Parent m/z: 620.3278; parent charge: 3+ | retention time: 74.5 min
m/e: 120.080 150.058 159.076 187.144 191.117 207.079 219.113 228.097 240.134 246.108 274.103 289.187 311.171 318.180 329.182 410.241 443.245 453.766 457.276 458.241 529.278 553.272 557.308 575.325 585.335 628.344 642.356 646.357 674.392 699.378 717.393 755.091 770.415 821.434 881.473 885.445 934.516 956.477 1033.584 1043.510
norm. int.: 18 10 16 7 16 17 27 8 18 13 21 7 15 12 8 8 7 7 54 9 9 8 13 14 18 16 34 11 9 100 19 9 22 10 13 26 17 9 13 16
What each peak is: 289.19 -> y(3), 457.28 -> y(5), 585.34 -> y(7), 642.36 -> y(8), 699.38 -> y(9), 770.42 -> y(10), 885.45 -> y(11), 956.48 -> y(12), 1043.51 -> y(13), 219.11 -> b(2), 318.18 -> b(3), 646.36 -> b(7), 717.39 -> b(8), 458.24 -> b(5)-H2O, 557.31 -> b(6)-H2O, 628.34 -> b(7)-H2O, 191.12 -> a(2), 159.08 -> internal AS, 240.13 -> internal APA, 274.10 -> internal SAD, 311.17 -> internal APAA, 329.18 -> internal AVAS, 120.08 -> immonium F
Peptide: FAVASVAAVSADAGGGAPAAAK (confidence 99%)
Formula: C81H131N23O27 | Calculated monoisotopic mass: 1857.9585 Da | Error: +1.7 ppm | Matched intensity: 74% | Precursor neutral mass: 1857.962 Da

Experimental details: The biological material was derived from Arabidopsis thaliana. The sample: genotype: DCS3 overexpression (HA tag); treatment: immunoprecipitation bait DCS3 (HA tag). Proteins were proteolysed with trypsin. MS/MS on Orbitrap Fusion, fragmentation by HCD.